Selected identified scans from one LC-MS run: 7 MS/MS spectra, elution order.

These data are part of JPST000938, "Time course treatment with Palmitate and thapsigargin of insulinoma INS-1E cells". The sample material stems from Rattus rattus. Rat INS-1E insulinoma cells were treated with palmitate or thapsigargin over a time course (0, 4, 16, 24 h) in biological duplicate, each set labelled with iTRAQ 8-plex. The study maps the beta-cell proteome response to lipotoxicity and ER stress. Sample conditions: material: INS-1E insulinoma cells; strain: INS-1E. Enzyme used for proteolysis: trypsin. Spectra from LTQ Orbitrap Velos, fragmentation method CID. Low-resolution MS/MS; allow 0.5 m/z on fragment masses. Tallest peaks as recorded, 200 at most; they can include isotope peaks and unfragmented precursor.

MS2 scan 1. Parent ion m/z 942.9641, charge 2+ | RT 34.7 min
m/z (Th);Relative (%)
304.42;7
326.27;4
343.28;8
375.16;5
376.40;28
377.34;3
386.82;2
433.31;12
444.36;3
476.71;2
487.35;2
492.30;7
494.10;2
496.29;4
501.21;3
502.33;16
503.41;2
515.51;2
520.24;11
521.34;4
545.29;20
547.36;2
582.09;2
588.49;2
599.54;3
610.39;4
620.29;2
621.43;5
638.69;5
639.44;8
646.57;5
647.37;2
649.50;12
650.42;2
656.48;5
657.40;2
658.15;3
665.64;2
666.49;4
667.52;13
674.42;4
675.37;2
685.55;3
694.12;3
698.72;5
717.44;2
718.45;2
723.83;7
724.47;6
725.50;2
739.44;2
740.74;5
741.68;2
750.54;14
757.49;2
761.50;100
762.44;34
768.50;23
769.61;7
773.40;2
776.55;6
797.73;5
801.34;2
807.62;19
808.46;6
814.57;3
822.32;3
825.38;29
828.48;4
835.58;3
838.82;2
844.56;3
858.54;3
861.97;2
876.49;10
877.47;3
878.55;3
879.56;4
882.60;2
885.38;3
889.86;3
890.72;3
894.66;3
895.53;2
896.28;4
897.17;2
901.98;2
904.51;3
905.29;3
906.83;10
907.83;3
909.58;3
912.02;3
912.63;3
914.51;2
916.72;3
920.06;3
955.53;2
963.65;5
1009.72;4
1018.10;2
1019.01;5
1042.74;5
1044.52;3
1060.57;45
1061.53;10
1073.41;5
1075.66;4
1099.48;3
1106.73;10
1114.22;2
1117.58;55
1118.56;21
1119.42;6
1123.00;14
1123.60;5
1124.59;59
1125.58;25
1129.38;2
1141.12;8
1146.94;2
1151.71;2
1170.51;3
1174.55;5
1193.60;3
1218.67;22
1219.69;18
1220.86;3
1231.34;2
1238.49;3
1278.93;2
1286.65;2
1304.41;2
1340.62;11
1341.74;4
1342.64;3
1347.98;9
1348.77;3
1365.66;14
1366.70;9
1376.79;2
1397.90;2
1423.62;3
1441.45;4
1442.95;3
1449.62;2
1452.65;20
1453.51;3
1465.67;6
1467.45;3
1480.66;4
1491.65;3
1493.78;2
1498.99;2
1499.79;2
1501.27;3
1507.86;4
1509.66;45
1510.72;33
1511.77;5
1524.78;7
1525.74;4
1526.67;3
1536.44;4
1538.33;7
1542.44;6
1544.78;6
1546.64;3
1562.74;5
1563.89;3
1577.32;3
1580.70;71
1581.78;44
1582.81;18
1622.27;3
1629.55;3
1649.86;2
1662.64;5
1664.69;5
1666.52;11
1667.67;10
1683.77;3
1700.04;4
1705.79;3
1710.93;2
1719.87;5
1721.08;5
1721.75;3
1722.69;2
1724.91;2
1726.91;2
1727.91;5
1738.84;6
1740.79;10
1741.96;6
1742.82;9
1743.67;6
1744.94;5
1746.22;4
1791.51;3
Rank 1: (itraq8)-AGSFTGPSDSETTPAR
Posterior probability: 0.99
Modified residues: an iTRAQ 8-plex tag on the N-terminus; Calculated mass: 1883.9168 Da; Explained intensity: 55%; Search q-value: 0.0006
Fragment annotation: 343.28 is y3, 376.40 is b1, 377.34 is b1 13C, 433.31 is b2, 444.36 is y4, 492.30 is a3, 502.33 is b3-H2O, 503.41 is b3-H2O 13C, 520.24 is b3, 521.34 is b3 13C, 545.29 is y5, 639.44 is a4, 649.50 is b4-H2O, 650.42 is b4-H2O 13C, 667.52 is b4, 674.42 is y6, 675.37 is y6 13C, 750.54 is b5-H2O, 761.50 is y7, 762.44 is y7 13C, 768.50 is b5, 769.61 is b5 13C, 807.62 is b6-H2O, 808.46 is b6-H2O 13C, 825.38 is b6, 876.49 is y8, 877.47 is y8 13C, 894.66 is a7, 904.51 is b7-H2O, 1009.72 is b8, 1060.57 is y10, 1061.53 is y10 13C, 1106.73 is b9-H2O, 1117.58 is y11, 1118.56 is y11 13C, 1124.59 is b9, 1125.58 is b9 13C, 1193.60 is b10-H2O, 1218.67 is y12, 1219.69 is y12 13C, 1340.62 is b11, 1341.74 is b11 13C, 1365.66 is y13, 1366.70 is y13 13C, 1452.65 is y14, 1453.51 is y14 13C, 1509.66 is y15, 1510.72 is y15 13C, 1524.78 is b13-H2O, 1525.74 is b13-H2O 13C, 1710.93 is b15

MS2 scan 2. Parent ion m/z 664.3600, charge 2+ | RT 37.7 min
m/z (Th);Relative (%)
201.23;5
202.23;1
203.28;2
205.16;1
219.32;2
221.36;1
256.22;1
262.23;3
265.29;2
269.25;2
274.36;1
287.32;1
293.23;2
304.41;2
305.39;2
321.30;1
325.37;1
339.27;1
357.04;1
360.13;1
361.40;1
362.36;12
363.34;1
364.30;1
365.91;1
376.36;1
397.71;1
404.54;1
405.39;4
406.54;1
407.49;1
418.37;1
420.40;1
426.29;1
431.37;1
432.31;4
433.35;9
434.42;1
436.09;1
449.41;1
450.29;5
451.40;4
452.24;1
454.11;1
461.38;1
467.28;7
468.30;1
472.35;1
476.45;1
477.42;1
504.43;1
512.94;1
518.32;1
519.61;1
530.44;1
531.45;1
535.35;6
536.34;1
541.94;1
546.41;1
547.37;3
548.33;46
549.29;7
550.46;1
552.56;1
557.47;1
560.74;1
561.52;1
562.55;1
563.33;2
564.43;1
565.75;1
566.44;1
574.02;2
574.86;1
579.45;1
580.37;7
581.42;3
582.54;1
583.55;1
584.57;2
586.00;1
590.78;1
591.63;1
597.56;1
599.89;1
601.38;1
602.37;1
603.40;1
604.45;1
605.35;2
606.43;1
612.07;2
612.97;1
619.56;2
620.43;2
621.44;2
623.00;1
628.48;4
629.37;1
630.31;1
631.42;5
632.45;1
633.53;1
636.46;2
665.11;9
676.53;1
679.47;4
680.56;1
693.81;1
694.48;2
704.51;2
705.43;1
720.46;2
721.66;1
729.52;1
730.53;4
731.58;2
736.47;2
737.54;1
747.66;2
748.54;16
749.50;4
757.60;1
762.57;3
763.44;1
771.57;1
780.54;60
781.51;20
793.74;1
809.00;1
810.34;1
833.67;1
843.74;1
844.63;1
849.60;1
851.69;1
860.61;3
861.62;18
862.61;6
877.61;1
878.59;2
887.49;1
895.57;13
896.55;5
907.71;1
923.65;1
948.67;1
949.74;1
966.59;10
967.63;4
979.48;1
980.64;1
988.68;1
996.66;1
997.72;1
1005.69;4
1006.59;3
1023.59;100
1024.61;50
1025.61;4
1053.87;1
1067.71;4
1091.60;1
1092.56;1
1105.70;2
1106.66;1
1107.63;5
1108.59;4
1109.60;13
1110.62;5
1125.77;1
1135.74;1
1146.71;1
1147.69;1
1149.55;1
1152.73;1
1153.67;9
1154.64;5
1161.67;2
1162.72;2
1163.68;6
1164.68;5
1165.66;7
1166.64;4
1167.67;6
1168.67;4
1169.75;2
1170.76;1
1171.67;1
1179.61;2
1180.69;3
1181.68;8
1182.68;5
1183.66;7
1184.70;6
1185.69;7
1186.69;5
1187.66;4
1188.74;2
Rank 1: (itraq8)-GADTVIYER
Posterior probability: 0.99
Modified residues: an iTRAQ 8-plex tag on the N-terminus; Calculated mass: 1326.7086 Da; Explained intensity: 40%; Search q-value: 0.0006
Fragment annotation: 362.36 is b1, 363.34 is b1 13C, 405.39 is a2, 433.35 is b2, 434.42 is b2 13C, 450.29 is y3-NH3, 467.28 is y3, 468.30 is y3 13C, 548.33 is b3, 549.29 is b3 13C, 580.37 is y4, 581.42 is y4 13C, 631.42 is b4-H2O, 632.45 is b4-H2O 13C, 679.47 is y5, 680.56 is y5 13C, 720.46 is a5, 730.53 is b5-H2O, 731.58 is b5-H2O 13C, 748.54 is b5, 749.50 is b5 13C, 762.57 is y6-H2O, 763.44 is y6-H2O 13C, 780.54 is y6, 781.51 is y6 13C, 861.62 is b6, 862.61 is b6 13C, 895.57 is y7, 896.55 is y7 13C, 966.59 is y8, 967.63 is y8 13C, 1153.67 is b8, 1154.64 is b8 13C

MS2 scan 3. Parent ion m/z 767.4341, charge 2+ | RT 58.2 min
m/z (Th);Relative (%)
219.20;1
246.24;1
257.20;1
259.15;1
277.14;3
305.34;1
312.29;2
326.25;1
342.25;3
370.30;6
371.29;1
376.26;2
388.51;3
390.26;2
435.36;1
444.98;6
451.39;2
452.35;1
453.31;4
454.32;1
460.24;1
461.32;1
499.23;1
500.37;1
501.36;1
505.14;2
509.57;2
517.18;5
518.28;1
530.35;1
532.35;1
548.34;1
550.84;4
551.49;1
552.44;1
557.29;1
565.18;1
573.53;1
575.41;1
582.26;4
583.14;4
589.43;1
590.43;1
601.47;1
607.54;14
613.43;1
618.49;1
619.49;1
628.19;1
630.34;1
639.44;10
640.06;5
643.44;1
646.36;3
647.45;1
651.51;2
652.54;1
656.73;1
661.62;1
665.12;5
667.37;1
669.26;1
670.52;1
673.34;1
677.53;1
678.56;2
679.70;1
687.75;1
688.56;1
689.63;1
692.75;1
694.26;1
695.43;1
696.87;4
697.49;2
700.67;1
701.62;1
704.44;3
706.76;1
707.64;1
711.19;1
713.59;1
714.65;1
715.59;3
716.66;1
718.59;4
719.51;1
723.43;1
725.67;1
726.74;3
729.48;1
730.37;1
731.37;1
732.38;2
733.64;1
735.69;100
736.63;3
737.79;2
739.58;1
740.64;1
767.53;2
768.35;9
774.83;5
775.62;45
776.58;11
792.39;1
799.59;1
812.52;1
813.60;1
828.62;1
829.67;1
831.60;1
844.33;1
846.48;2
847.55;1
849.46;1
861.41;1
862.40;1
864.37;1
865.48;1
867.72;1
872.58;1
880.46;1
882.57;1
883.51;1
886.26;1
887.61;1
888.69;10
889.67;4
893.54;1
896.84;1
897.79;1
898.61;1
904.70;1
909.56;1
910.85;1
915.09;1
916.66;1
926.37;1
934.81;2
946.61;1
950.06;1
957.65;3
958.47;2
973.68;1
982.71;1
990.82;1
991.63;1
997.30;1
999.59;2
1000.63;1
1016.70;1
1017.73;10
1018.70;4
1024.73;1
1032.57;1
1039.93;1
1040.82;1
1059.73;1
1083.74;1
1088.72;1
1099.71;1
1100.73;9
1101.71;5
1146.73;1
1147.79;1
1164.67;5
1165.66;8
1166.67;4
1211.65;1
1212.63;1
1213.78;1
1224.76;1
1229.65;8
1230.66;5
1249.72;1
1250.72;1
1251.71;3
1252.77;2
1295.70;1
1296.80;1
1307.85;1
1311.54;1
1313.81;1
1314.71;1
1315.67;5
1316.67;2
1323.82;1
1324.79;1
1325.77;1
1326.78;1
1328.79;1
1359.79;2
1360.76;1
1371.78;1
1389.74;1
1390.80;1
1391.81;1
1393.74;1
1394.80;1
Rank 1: (ac)-VDIM(ox)ELPK(itraq8)AR
Posterior probability: 0.99
Modified residues: acetylation on the N-terminus, oxidation on M4 and an iTRAQ 8-plex tag on K8; Calculated mass: 1532.8539 Da; Explained intensity: 25%; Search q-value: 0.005
Fragment annotation: 342.25 is a3, 370.30 is b3, 371.29 is b3 13C, 444.98 is y5²⁺, 517.18 is b4, 518.28 is b4 13C, 639.44 is y8²⁺, 646.36 is b5, 647.45 is b5 13C, 678.56 is y3, 679.70 is y3 13C, 775.62 is y4, 776.58 is y4 13C, 888.69 is y5, 889.67 is y5 13C, 1017.73 is y6, 1018.70 is y6 13C, 1164.67 is y7

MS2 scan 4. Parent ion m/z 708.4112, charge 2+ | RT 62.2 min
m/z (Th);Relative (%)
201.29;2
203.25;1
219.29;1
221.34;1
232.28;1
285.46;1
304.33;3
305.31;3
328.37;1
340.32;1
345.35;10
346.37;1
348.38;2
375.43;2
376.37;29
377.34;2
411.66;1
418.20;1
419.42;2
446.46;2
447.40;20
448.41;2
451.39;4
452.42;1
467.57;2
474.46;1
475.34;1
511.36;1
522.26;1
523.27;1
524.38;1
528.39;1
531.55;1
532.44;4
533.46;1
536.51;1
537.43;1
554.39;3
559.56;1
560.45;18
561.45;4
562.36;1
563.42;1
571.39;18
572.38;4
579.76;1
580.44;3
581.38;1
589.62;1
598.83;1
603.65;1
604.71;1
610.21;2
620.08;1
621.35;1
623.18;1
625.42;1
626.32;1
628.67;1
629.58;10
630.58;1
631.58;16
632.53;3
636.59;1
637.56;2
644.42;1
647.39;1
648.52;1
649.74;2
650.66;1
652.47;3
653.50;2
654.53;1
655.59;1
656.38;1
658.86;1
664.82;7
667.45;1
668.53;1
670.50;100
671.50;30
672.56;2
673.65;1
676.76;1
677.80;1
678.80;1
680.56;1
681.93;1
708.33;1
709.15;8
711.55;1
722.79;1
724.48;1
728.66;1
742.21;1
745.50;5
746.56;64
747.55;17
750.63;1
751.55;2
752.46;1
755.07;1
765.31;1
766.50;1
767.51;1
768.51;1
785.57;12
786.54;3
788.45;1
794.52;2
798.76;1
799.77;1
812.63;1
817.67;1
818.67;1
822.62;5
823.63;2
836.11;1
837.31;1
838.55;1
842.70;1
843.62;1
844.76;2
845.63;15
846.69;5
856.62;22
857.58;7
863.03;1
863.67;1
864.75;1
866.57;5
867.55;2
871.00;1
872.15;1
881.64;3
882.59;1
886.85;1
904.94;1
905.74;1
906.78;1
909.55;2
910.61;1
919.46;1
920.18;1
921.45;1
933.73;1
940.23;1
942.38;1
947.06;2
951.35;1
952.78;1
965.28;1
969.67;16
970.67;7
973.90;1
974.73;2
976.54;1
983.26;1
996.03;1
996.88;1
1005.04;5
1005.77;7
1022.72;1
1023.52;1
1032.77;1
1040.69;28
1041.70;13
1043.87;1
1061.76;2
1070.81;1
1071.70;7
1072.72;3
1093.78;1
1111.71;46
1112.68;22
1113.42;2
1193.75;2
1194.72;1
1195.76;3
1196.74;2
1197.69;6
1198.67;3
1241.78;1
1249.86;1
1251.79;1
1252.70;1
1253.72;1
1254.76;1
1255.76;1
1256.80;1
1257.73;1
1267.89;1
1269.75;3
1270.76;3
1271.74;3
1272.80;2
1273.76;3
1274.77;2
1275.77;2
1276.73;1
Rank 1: (itraq8)-AALADVPELGR
Posterior probability: 0.99
Modified residues: an iTRAQ 8-plex tag on the N-terminus; Calculated mass: 1414.8087 Da; Explained intensity: 61%; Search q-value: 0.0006
Fragment annotation: 345.35 is y3, 348.38 is a1, 376.37 is b1, 377.34 is b1 13C, 419.42 is a2, 447.40 is b2, 448.41 is b2 13C, 532.44 is a3, 554.39 is y5-NH3, 560.45 is b3, 561.45 is b3 13C, 571.39 is y5, 572.38 is y5 13C, 631.58 is b4, 632.53 is b4 13C, 652.47 is y6-H2O, 670.50 is y6, 671.50 is y6 13C, 746.56 is b5, 747.55 is b5 13C, 785.57 is y7, 786.54 is y7 13C, 845.63 is b6, 846.69 is b6 13C, 856.62 is y8, 857.58 is y8 13C, 969.67 is y9, 970.67 is y9 13C, 1040.69 is y10, 1041.70 is y10 13C, 1071.70 is b8, 1072.72 is b8 13C

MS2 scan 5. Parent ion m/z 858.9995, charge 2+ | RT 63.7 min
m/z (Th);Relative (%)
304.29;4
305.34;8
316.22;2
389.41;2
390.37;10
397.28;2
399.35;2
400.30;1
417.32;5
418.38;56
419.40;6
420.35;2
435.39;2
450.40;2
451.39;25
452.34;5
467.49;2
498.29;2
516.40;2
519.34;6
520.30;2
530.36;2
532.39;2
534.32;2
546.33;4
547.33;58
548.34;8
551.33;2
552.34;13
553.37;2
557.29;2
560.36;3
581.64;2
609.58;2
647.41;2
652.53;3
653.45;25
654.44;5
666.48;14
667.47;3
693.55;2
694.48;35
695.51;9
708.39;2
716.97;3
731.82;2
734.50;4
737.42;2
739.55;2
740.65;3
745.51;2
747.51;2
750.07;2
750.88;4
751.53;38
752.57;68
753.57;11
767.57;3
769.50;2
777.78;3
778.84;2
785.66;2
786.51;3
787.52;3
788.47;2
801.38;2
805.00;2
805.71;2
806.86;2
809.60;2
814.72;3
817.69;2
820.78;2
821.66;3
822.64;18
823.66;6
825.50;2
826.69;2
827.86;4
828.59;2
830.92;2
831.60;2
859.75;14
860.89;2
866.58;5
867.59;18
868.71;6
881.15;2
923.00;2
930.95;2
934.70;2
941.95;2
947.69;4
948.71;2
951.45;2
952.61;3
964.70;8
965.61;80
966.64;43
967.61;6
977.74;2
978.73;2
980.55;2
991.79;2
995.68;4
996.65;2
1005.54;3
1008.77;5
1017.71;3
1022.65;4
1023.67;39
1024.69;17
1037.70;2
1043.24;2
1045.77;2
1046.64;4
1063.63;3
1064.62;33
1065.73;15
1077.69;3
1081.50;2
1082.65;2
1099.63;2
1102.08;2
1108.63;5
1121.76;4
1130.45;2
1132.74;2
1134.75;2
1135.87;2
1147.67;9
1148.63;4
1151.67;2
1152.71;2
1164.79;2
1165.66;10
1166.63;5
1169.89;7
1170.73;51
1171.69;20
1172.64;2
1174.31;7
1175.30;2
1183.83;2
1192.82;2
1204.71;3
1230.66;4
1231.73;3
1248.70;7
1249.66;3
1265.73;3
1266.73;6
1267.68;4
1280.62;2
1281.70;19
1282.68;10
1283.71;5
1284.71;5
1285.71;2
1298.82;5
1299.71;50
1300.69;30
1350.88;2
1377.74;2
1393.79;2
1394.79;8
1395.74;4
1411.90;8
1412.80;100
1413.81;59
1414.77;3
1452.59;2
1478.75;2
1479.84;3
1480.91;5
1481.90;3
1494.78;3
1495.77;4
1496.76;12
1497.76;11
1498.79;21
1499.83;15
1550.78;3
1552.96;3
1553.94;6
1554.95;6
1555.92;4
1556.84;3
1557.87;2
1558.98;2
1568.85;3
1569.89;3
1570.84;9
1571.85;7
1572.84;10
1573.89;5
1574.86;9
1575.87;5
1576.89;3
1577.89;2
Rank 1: (itraq8)-IEFGVDVTTK(itraq8)
Posterior probability: 0.99
Modified residues: an iTRAQ 8-plex tag on the N-terminus and an iTRAQ 8-plex tag on K10; Calculated mass: 1715.9919 Da; Explained intensity: 56%; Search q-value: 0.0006
Fragment annotation: 390.37 is a1, 418.38 is b1, 419.40 is b1 13C, 451.39 is y1, 452.34 is y1 13C, 519.34 is a2, 547.33 is b2, 548.34 is b2 13C, 552.34 is y2, 553.37 is y2 13C, 653.45 is y3, 654.44 is y3 13C, 666.48 is a3, 694.48 is b3, 695.51 is b3 13C, 751.53 is b4, 752.57 is y4, 753.57 is y4 13C, 867.59 is y5, 868.71 is y5 13C, 965.61 is b6, 966.64 is y6, 967.61 is y6 13C, 1023.67 is y7, 1024.69 is y7 13C, 1046.64 is b7-H2O, 1064.62 is b7, 1065.73 is b7 13C, 1147.67 is b8-H2O, 1148.63 is b8-H2O 13C, 1152.71 is y8-H2O, 1165.66 is b8, 1166.63 is b8 13C, 1170.73 is y8, 1171.69 is y8 13C, 1248.70 is b9-H2O, 1249.66 is b9-H2O 13C, 1266.73 is b9, 1267.68 is b9 13C, 1281.70 is y9-H2O, 1282.68 is y9-H2O 13C, 1299.71 is y9, 1300.69 is y9 13C

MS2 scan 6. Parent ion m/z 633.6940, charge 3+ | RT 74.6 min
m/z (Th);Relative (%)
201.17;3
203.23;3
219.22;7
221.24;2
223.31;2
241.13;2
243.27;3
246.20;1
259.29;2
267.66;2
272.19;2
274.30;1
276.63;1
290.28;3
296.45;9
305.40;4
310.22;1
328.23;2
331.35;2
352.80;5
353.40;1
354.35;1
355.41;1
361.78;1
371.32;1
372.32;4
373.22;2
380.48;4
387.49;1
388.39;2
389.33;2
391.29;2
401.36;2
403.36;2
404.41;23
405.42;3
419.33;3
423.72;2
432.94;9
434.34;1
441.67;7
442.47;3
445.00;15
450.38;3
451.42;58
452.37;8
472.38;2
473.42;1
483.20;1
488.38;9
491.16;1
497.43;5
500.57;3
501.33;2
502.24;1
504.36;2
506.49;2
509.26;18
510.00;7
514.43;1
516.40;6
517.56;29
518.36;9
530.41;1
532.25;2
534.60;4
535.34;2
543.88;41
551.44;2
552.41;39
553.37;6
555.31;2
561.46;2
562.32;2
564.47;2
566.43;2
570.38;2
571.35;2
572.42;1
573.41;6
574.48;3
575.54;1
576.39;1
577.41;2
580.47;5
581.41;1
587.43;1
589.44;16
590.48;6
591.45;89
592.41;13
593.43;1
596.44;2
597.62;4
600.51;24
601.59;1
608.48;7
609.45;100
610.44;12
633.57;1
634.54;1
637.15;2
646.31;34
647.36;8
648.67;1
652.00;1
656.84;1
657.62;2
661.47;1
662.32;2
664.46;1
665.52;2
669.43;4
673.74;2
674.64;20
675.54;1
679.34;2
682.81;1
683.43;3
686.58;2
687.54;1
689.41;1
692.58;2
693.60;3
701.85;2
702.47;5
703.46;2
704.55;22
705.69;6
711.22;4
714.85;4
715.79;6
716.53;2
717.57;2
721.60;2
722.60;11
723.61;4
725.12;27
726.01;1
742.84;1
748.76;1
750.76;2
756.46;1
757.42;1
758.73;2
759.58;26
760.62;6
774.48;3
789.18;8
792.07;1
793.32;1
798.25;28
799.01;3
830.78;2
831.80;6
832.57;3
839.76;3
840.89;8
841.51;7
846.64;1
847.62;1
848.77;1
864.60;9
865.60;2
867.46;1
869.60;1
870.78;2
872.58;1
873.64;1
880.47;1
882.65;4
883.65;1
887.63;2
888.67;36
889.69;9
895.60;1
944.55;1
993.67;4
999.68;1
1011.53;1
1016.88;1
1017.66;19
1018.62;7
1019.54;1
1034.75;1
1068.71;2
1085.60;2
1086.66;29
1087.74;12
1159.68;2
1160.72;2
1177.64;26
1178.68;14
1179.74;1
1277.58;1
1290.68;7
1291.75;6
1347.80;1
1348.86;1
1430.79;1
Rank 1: (itraq8)-VLELEEC(cam)LGTK(itraq8)
Posterior probability: 0.99
Modified residues: an iTRAQ 8-plex tag on the N-terminus, carbamidomethylation on C7 and an iTRAQ 8-plex tag on K11; Calculated mass: 1898.0644 Da; Explained intensity: 58%; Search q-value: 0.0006
Fragment annotation: 404.41 is b1, 405.42 is b1 13C, 432.94 is y5-H2O²⁺, 445.00 is b5²⁺, 451.42 is y1, 452.37 is y1 13C, 506.49 is y6²⁺, 509.26 is b6²⁺, 517.56 is b2, 518.36 is b2 13C, 552.41 is y2, 553.37 is y2 13C, 589.44 is b7²⁺, 591.45 is y3-H2O, 609.45 is y3, 610.44 is y3 13C, 646.31 is b8²⁺, 674.64 is b9²⁺, 704.55 is y4-H2O, 705.69 is y4-H2O 13C, 722.60 is y4, 723.61 is y4 13C, 725.12 is b10²⁺, 759.58 is b4, 760.62 is b4 13C, 864.60 is y5-H2O, 882.65 is y5, 883.65 is y5 13C, 888.67 is b5, 889.69 is b5 13C, 1017.66 is b6, 1018.62 is b6 13C, 1159.68 is b7-H2O, 1160.72 is b7-H2O 13C, 1177.64 is b7, 1178.68 is b7 13C, 1290.68 is b8, 1291.75 is b8 13C

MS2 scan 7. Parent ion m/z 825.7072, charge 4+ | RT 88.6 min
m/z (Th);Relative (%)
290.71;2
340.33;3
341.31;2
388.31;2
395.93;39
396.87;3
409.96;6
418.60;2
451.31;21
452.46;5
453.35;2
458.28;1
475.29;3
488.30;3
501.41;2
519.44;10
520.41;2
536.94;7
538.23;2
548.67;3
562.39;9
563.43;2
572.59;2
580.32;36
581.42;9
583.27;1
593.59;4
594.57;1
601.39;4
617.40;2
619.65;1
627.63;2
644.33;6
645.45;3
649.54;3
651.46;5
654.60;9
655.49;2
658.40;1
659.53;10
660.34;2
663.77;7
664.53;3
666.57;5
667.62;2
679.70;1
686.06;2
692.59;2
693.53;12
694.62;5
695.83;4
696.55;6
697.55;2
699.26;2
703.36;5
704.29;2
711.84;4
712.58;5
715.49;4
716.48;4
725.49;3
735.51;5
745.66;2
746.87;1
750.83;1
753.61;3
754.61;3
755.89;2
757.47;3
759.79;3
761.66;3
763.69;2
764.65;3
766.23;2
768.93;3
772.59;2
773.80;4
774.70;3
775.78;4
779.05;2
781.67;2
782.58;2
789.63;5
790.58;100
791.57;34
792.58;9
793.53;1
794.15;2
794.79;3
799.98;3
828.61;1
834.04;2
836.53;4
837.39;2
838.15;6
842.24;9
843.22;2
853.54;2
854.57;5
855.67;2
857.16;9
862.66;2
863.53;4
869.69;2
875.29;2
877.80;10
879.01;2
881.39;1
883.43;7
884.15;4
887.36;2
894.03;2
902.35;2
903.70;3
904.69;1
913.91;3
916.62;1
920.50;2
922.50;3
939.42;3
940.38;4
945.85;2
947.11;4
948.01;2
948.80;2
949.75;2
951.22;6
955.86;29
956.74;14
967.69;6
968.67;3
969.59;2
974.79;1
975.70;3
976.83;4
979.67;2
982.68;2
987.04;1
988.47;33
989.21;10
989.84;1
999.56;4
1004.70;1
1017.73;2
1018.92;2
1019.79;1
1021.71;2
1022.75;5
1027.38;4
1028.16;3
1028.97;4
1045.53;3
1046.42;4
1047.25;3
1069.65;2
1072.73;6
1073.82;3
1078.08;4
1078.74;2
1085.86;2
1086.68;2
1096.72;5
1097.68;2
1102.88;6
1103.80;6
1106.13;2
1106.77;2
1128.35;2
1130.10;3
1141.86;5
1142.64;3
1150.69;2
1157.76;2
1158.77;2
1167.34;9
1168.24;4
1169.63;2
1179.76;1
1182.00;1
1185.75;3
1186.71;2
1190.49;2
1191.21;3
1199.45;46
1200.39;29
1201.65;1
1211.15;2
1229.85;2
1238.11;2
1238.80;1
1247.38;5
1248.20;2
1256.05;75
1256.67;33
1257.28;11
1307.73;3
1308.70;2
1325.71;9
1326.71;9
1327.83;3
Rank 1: (itraq8)-TIFSTLENDPLFARPFGADLPLEK(itraq8)
Posterior probability: 0.99
Modified residues: an iTRAQ 8-plex tag on the N-terminus and an iTRAQ 8-plex tag on K24; Calculated mass: 3298.8063 Da; Explained intensity: 49%; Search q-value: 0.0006
Fragment annotation: 395.93 is y4²⁺, 451.31 is y1, 519.44 is b2, 520.41 is b2 13C, 562.39 is y2-H2O, 563.43 is y2-H2O 13C, 580.32 is y2, 581.42 is y2 13C, 659.53 is y15³⁺, 693.53 is y3, 694.62 is y3 13C, 790.58 is y4, 791.57 is y4 13C, 836.53 is b5-H2O, 837.39 is b5-H2O 13C, 842.24 is b12²⁺, 854.57 is b5, 855.67 is b5 13C, 877.80 is b13²⁺, 903.70 is y5, 904.69 is y5 13C, 955.86 is b14²⁺, 967.69 is b6, 968.67 is b6 13C, 988.47 is y15²⁺, 1096.72 is b7, 1097.68 is b7 13C, 1167.34 is y18²⁺, 1199.45 is b19²⁺, 1256.05 is b20²⁺, 1307.73 is b9-H2O, 1325.71 is b9, 1326.71 is b9 13C